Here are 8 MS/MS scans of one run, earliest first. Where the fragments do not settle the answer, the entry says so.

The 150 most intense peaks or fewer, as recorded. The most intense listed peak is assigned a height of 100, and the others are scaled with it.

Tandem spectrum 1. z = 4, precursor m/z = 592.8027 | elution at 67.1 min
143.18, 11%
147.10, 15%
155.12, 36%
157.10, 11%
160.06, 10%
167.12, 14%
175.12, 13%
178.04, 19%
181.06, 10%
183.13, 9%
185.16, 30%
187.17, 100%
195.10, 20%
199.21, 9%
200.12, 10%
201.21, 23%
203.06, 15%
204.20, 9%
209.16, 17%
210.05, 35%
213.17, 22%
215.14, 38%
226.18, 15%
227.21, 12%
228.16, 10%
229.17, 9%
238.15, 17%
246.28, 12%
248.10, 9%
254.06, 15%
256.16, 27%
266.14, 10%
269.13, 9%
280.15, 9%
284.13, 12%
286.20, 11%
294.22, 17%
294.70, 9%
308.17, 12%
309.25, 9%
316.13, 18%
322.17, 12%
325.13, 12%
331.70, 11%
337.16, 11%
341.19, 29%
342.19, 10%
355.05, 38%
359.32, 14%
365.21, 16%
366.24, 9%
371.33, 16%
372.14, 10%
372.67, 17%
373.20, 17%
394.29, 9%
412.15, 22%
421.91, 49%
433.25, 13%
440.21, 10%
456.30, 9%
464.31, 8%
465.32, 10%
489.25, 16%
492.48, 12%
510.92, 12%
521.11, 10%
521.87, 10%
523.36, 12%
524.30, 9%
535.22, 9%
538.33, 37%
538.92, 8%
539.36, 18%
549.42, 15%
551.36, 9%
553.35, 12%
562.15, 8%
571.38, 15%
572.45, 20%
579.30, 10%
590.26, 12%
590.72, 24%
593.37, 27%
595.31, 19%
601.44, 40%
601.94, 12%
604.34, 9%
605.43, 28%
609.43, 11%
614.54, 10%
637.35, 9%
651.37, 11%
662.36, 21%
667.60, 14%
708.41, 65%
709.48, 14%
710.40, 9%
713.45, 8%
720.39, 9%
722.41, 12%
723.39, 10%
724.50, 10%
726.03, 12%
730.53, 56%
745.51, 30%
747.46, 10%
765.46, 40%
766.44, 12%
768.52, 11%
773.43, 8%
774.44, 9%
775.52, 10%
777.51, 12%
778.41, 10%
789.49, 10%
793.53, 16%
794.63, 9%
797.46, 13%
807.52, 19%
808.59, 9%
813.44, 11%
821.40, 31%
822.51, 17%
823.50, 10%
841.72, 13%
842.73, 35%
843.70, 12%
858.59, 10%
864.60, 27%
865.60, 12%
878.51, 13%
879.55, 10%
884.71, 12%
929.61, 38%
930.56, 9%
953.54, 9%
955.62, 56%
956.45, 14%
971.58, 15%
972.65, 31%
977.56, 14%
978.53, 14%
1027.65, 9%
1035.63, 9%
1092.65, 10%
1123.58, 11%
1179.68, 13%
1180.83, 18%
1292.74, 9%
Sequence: AVGHLDDLPGTLSDLSDLHAH(cam)K (very low); or AVGHLDDLPGTLSDLSDLH(cam)AHK (very low)
The fragments leave the site open.
Peak annotations for the leading candidate: 143.18: a2 | 147.10: y1 | 341.19: y2 | 355.05: b7²⁺ | 365.21: b4 | 412.15: y3 | 538.92: b11²⁺ | 549.42: y4 | 662.36: y5 | 708.41: b7 | 709.48: b7 isotope | 726.03: y13²⁺ | 774.44: y14²⁺ | 777.51: y6 | 821.40: b8 | 822.51: b8 isotope | 864.60: y7 | 865.60: y7 isotope | 977.56: y8 | 1092.65: y9 | 1179.68: y10 | 1292.74: y11

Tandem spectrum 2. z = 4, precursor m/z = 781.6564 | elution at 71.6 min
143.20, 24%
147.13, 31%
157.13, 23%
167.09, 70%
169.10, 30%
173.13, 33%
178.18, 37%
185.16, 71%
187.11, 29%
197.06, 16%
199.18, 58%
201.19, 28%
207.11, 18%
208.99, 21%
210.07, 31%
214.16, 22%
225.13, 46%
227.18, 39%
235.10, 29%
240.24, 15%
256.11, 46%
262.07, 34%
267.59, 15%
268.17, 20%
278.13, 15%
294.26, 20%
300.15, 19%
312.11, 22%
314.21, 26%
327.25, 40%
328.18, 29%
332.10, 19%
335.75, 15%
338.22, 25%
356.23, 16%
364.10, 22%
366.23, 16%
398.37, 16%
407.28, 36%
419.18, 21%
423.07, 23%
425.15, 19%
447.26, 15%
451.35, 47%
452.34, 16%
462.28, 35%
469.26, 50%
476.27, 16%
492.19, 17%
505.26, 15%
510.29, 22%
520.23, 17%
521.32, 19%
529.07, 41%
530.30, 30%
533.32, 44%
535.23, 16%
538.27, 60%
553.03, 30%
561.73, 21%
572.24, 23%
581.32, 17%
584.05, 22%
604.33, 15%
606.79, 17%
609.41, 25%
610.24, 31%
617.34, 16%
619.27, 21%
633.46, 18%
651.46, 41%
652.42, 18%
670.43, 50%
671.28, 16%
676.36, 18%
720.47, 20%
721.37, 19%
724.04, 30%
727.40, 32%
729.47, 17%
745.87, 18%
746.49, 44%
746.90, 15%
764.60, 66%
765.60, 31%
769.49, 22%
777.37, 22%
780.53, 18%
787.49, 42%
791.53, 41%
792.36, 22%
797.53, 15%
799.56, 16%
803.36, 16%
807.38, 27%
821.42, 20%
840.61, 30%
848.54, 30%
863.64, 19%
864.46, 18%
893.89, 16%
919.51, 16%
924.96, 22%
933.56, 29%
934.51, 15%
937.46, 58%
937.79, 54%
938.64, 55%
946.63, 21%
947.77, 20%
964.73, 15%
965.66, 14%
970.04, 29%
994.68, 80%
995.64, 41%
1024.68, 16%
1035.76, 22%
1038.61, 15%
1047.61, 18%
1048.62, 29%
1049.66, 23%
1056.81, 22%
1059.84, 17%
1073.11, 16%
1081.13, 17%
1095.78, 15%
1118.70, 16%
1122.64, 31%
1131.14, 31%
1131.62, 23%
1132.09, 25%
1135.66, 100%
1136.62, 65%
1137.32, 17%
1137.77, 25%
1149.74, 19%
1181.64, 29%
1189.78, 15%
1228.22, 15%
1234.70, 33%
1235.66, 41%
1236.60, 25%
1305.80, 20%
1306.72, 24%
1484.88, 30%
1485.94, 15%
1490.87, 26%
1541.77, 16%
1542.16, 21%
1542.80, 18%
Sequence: unidentified

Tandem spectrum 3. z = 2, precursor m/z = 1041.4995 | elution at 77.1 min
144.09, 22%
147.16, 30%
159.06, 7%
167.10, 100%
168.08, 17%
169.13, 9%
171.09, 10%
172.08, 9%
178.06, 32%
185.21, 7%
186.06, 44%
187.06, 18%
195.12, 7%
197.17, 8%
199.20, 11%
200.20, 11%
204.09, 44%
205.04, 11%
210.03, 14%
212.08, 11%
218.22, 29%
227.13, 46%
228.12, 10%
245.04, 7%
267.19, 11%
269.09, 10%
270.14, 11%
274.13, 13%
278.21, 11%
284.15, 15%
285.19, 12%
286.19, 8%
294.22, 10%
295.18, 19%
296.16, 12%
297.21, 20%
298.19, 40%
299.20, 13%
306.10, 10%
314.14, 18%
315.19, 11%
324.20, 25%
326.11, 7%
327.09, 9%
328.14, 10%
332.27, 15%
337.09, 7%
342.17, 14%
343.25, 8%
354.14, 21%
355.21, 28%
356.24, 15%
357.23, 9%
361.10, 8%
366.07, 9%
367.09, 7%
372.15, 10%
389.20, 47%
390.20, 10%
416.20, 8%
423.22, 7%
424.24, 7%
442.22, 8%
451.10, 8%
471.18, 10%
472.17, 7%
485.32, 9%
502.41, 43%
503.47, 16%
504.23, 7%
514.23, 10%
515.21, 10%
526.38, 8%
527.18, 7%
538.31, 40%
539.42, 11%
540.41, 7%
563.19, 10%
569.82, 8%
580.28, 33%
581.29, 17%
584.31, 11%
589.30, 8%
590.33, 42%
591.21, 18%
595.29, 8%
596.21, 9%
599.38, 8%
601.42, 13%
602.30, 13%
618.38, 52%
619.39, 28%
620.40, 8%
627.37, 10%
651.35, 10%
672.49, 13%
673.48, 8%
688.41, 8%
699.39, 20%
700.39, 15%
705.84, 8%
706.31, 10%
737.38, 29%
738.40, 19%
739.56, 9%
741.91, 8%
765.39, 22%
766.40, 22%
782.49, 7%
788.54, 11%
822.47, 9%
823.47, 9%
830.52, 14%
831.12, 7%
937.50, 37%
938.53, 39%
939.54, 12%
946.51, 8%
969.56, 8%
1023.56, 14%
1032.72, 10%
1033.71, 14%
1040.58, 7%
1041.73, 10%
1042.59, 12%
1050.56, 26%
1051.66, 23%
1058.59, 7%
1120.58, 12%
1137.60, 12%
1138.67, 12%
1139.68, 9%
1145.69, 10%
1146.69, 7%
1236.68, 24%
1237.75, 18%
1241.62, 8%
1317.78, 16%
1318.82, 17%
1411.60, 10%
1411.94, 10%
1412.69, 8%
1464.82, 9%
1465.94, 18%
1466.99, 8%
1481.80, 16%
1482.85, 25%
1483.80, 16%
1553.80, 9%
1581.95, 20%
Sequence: FFEH(cam)FGDLSSADAVLGNAK (very low); or (cam)-FFEHFGDLSSADAVLGNAK (very low); or FFE(cam)HFGDLSSADAVLGNAK (very low)
The fragments leave the site open.
Peak annotations for the leading candidate: 147.16: y1 | 200.20: y2-H2O | 218.22: y2 | 267.19: a2 | 295.18: b2 | 332.27: y3 | 389.20: y4 | 390.20: y4 isotope | 424.24: b3 | 485.32: y5-NH3 | 502.41: y5 | 503.47: y5 isotope | 590.33: a4 | 601.42: y6 | 618.38: b4 | 619.39: b4 isotope | 672.49: y7 | 737.38: a5 | 765.39: b5 | 822.47: b6 | 937.50: b7 | 1050.56: b8 | 1137.60: b9 | 1145.69: y12 | 1146.69: y12 isotope | 1317.78: y14 | 1464.82: y15 | 1481.80: b13

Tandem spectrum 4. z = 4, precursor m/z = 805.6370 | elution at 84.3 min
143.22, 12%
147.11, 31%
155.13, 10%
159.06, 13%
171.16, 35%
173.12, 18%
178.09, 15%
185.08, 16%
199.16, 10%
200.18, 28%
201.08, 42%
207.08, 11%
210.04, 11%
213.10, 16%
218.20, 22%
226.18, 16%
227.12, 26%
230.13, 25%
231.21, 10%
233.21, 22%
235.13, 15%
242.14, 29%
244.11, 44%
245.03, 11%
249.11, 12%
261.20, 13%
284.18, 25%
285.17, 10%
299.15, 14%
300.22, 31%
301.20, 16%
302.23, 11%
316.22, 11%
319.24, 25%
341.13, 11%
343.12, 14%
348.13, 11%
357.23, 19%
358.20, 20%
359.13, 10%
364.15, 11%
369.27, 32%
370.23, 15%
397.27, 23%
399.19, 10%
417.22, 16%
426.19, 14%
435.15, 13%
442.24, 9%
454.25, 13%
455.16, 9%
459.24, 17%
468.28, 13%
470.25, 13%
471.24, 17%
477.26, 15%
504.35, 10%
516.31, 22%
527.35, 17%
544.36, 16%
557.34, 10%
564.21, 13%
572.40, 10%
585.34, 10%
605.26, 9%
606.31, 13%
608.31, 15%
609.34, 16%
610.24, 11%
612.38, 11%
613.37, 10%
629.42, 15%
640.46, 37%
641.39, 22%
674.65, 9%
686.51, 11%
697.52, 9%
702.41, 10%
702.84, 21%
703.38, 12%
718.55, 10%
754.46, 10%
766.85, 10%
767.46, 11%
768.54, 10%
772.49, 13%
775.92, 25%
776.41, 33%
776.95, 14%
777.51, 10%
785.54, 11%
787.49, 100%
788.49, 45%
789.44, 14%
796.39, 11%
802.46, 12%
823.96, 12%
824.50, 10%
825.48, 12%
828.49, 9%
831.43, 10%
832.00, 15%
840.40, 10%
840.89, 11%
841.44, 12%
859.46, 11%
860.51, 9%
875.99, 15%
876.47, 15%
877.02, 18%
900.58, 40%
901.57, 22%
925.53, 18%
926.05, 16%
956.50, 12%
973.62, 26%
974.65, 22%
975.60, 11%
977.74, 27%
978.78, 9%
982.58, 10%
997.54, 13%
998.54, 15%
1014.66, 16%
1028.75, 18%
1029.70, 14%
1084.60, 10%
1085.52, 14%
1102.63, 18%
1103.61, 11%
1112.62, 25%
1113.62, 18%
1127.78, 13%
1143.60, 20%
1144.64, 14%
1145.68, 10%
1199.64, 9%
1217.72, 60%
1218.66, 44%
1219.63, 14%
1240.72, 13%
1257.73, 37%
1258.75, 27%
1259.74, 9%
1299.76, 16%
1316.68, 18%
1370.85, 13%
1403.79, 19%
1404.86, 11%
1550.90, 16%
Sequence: KDPEGLFLQDNIVAEFSVDENGH(cam)MSATAK (medium)
Peak annotations: 147.11: y1 | 171.16: b3²⁺ | 200.18: y2-H2O | 218.20: y2 | 226.18: b2-H2O | 244.11: b2 | 319.24: y3 | 470.25: b4 | 477.26: y5 | 527.35: b5 | 572.40: b10²⁺ | 608.31: y6 | 629.42: b11²⁺ | 640.46: b6 | 775.92: y14²⁺ | 787.49: b7 | 788.49: b7 isotope | 802.46: y7 | 840.40: y15²⁺ | 841.44: y8-H2O | 859.46: y8 | 875.99: y16²⁺ | 900.58: b8 | 901.57: b8 isotope | 925.53: y17²⁺ | 956.50: y9-NH3 | 973.62: y9 | 1084.60: y10-H2O | 1085.52: y10-NH3 | 1102.63: y10 | 1103.61: y10 isotope | 1143.60: b10 | 1144.64: b10 isotope | 1199.64: y11-H2O | 1257.73: b11 | 1258.75: b11 isotope | 1316.68: y12 | 1370.85: b12 | 1403.79: y13 | 1404.86: y13 isotope

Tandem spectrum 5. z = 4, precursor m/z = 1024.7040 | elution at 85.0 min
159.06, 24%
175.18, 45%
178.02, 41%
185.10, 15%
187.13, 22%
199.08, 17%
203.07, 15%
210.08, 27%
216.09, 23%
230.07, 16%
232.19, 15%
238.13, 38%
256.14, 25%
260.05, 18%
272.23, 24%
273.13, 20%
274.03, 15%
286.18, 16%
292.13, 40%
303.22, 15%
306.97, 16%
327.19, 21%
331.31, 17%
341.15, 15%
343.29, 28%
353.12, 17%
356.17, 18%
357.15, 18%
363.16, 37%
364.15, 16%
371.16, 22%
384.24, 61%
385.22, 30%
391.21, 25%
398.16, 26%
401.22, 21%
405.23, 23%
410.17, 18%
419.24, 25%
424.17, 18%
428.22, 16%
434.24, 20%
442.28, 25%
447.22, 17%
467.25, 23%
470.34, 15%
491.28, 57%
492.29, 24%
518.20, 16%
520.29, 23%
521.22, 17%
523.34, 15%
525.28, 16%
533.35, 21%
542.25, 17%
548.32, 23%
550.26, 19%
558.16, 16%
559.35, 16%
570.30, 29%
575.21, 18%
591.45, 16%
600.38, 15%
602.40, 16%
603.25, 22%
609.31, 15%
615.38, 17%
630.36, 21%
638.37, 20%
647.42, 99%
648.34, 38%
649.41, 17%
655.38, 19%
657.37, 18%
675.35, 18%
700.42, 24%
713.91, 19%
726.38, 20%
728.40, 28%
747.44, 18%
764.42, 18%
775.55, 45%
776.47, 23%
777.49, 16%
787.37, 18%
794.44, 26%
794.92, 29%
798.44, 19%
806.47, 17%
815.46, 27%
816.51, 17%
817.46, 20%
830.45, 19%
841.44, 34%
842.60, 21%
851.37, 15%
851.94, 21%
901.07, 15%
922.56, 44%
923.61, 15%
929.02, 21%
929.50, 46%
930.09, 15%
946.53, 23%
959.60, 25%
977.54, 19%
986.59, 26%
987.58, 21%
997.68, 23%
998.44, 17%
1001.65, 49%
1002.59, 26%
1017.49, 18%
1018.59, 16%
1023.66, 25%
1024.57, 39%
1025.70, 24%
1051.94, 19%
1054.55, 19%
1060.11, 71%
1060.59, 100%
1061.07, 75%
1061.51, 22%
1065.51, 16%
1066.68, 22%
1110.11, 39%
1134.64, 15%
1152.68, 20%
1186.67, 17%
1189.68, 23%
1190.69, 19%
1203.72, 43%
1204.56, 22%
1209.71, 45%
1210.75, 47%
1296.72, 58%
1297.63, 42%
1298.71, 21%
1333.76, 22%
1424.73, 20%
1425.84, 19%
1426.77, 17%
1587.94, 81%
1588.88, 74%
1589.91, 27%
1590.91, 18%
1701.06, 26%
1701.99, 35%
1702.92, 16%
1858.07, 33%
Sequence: unidentified

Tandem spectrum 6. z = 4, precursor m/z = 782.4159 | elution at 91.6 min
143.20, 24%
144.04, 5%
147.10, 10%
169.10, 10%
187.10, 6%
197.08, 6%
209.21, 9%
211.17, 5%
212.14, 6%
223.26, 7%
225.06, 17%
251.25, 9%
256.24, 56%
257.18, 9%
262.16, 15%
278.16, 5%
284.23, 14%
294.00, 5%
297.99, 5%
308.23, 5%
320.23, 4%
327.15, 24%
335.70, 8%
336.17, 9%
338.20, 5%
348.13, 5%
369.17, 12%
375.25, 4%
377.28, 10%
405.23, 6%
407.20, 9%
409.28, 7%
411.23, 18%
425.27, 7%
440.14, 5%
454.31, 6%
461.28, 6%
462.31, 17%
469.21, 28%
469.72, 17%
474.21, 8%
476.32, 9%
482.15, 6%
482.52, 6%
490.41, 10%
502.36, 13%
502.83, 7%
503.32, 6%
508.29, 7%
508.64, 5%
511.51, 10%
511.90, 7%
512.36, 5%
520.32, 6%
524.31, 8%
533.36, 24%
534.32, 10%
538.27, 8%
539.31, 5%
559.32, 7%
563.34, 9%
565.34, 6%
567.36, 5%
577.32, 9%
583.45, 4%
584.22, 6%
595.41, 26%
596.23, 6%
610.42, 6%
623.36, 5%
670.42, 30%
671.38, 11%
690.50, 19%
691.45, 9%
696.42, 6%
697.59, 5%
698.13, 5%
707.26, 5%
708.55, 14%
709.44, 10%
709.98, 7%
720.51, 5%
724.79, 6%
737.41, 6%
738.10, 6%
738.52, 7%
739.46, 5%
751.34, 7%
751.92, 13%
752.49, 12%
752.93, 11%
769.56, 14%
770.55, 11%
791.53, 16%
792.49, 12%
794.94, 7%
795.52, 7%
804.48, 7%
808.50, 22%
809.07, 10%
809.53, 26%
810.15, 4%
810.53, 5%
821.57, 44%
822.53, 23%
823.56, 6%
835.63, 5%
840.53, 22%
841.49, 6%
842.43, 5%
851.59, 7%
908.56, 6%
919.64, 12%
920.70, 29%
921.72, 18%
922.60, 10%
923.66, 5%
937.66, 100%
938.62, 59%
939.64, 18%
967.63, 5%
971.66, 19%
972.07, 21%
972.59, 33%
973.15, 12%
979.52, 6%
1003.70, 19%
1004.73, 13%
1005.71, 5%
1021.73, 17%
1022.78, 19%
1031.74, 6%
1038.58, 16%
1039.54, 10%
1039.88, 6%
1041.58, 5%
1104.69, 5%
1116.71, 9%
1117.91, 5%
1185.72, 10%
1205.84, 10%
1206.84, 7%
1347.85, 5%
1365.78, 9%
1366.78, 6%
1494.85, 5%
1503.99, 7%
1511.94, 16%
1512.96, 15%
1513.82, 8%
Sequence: (cam)-LLSHSLLVTLAC(cam)HLPNDFTPAVHASLDK (medium)
Peak annotations: 143.20: a1 | 147.10: y1 | 256.24: a2 | 262.16: y2 | 284.23: b2 | 335.70: y6²⁺ | 375.25: y3 | 411.23: b7²⁺ | 462.31: y4 | 490.41: b4-H2O | 508.29: b4 | 511.51: b9²⁺ | 533.36: y5 | 534.32: y5 isotope | 577.32: b5-H2O | 595.41: b5 | 596.23: b5 isotope | 670.42: y6 | 671.38: y6 isotope | 690.50: b6-H2O | 691.45: b6-H2O isotope | 708.55: b6 | 751.92: b13²⁺ | 769.56: y7 | 808.50: b14²⁺ | 821.57: b7 | 840.53: y8 | 841.49: y8 isotope | 919.64: y25³⁺ or y9-H2O | 920.70: b8 | 921.72: b8 isotope | 937.66: y9 | 938.62: y9 isotope | 971.66: b17²⁺ | 1003.70: b9-H2O | 1004.73: b9-H2O isotope | 1021.73: b9 | 1038.58: y10 | 1039.54: y10 isotope | 1116.71: b10-H2O | 1185.72: y11 | 1205.84: b11 | 1206.84: b11 isotope | 1347.85: b12-H2O | 1365.78: b12 | 1366.78: b12 isotope | 1511.94: y14 | 1512.96: y14 isotope

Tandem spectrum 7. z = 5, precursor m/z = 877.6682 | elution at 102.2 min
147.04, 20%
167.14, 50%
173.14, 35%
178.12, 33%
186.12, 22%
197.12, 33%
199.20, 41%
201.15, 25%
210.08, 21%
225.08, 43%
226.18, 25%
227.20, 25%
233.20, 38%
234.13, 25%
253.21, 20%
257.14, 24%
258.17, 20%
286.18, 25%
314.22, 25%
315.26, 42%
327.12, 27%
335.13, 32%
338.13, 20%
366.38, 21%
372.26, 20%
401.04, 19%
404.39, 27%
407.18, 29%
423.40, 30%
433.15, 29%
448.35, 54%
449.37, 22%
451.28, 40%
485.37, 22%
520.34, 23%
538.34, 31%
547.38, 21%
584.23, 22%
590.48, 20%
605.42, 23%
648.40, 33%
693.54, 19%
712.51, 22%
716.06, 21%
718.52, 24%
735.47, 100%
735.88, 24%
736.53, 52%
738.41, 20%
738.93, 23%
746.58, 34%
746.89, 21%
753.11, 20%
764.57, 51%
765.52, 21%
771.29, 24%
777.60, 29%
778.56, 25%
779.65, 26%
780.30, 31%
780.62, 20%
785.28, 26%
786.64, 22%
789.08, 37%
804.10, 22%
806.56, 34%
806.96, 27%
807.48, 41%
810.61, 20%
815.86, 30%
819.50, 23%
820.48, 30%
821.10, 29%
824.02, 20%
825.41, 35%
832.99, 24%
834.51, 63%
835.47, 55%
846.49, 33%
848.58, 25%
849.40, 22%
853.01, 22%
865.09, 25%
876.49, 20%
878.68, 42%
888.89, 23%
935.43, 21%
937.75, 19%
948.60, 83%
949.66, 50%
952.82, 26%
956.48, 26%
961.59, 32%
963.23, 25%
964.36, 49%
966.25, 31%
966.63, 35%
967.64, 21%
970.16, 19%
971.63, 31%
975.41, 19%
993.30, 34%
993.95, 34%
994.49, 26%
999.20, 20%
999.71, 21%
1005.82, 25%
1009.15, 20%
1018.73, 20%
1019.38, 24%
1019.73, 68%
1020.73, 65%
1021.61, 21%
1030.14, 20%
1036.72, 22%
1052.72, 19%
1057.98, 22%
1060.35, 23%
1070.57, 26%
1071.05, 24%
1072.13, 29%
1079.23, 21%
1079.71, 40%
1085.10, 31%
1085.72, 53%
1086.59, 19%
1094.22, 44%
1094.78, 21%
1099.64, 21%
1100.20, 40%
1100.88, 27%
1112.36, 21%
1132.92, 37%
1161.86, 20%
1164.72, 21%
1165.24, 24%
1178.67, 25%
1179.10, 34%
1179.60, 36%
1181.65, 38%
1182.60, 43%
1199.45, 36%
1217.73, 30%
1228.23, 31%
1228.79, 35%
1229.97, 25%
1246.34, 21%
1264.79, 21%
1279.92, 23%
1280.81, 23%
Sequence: not identified

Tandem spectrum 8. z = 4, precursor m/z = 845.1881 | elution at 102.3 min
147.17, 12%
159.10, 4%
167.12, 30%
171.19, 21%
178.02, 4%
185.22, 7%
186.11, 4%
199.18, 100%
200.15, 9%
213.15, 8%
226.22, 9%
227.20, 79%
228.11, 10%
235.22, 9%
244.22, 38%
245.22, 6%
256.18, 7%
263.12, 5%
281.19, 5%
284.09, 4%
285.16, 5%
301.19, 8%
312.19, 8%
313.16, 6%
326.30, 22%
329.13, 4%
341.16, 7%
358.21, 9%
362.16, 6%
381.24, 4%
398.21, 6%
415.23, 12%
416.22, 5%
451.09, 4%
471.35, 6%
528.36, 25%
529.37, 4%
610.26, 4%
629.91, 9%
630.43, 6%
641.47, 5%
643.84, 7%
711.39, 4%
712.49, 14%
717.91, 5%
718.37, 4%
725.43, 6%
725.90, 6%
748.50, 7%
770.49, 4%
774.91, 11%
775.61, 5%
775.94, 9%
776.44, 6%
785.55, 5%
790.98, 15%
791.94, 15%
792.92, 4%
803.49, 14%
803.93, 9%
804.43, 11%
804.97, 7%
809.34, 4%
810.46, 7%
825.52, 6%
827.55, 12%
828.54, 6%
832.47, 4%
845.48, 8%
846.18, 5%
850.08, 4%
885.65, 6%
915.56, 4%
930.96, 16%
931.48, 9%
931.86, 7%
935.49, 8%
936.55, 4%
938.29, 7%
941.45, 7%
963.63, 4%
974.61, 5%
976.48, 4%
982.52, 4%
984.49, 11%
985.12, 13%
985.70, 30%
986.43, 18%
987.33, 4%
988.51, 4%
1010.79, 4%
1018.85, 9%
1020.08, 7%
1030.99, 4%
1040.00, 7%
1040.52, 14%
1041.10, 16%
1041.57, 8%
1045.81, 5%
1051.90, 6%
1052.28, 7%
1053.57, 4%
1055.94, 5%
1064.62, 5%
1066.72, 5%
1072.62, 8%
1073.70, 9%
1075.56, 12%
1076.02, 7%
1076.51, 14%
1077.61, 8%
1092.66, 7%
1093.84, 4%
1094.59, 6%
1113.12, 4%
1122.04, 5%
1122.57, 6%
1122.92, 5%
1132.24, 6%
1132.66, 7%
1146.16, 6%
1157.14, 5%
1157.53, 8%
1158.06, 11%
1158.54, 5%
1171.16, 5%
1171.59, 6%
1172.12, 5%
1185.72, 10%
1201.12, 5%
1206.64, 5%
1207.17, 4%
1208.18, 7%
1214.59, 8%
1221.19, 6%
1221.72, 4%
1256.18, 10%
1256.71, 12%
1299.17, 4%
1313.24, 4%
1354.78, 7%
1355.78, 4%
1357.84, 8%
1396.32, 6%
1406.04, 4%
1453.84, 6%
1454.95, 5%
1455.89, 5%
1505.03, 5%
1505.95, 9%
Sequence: LLVVYPWTQRFFEH(cam)FGDLSSADAILGNPK (low); or LLVVYPWTQRFFE(cam)HFGDLSSADAILGNPK (very low)
The fragments leave the site open.
Peak annotations for the leading candidate: 147.17: y1 | 159.10: imm W | 199.18: a2 | 226.22: y2-H2O | 227.20: b2 | 244.22: y2 | 326.30: b3 | 358.21: y3 | 398.21: y4-NH3 | 415.23: y4 | 416.22: y4 isotope | 528.36: y5 | 529.37: y5 isotope | 641.47: y6 | 712.49: y7 | 810.46: y8-NH3 | 827.55: y8 | 828.54: y8 isotope | 850.08: y16²⁺ | 930.96: y24³⁺ | 985.70: y10 | 1072.62: y11 | 1185.72: y12 | 1256.71: b10 | 1357.84: y14

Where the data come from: Protease for the digest: trypsin. Spectra were acquired by HCD fragmentation. Low-resolution MS/MS; allow 0.5 m/z on fragment masses.